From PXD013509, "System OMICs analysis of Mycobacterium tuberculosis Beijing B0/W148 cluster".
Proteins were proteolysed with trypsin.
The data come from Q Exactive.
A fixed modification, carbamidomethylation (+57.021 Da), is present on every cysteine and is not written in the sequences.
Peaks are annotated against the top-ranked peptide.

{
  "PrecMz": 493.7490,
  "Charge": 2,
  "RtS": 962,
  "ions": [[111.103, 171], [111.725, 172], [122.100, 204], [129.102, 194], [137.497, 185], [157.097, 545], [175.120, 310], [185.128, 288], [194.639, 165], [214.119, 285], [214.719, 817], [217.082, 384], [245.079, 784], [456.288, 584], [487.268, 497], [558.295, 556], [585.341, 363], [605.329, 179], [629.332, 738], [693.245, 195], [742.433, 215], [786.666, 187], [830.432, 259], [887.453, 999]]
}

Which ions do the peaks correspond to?
175.120: y1, 217.082: a2, 245.079: b2, 487.268: y5, 558.295: y6, 629.332: y7, 742.433: y8

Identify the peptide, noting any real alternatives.
DELAAGPASR - 0.99

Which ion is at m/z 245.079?
It is b2 at m/z 245.079: the first 2 residues (DE), charge 1+.

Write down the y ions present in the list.
y1, y5, y6, y7 and y8.